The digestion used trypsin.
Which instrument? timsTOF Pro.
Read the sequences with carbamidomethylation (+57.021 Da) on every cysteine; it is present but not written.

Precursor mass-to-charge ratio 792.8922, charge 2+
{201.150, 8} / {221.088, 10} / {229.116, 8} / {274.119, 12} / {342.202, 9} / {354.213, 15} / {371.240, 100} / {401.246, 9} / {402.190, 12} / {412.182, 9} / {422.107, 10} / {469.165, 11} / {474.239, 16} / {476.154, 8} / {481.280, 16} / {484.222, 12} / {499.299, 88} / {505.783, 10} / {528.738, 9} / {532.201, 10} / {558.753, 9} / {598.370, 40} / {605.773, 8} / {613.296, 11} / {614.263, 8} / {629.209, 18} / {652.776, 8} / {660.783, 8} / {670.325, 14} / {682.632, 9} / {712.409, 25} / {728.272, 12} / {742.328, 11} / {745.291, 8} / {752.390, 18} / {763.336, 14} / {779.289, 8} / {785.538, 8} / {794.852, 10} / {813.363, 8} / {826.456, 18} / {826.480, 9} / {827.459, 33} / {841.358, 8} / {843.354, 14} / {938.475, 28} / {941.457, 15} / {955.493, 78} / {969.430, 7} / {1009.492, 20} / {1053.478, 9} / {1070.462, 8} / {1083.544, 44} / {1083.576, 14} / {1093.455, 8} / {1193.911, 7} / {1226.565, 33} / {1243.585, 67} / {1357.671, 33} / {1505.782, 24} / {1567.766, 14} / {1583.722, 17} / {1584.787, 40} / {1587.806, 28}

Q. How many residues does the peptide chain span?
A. It contains 13 residues.

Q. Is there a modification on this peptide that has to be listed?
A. No modification to report.

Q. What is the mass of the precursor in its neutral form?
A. The calculation (m/z − 1.00728) × 2 returns 1583.770 Da.

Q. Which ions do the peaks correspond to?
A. y3 +PVR at 371.240; y4 +Q at 499.299; y5 +V at 598.370; y6 +N at 712.409; y7 +N at 826.456; y8 +E at 955.493; y9 +Q at 1083.544; y10 +C at 1243.585; b2 +EV at 229.116; b3 +L at 342.202; y3-NH3 at 354.213; y8-NH3 at 938.475; y10-NH3 at 1226.565; y10-H2O++ at 613.296; y11-NH3++ at 670.325; b4-H2O at 484.222; precursor at 1584.787; internal-LC at 274.119

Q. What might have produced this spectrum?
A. EVLCQENNVQPVR
P(correct): 0.99

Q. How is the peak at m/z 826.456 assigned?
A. Peak m/z 826.456 -> y7: the last 7 residues (NNVQPVR), charge 1+.

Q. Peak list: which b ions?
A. b2 and b3.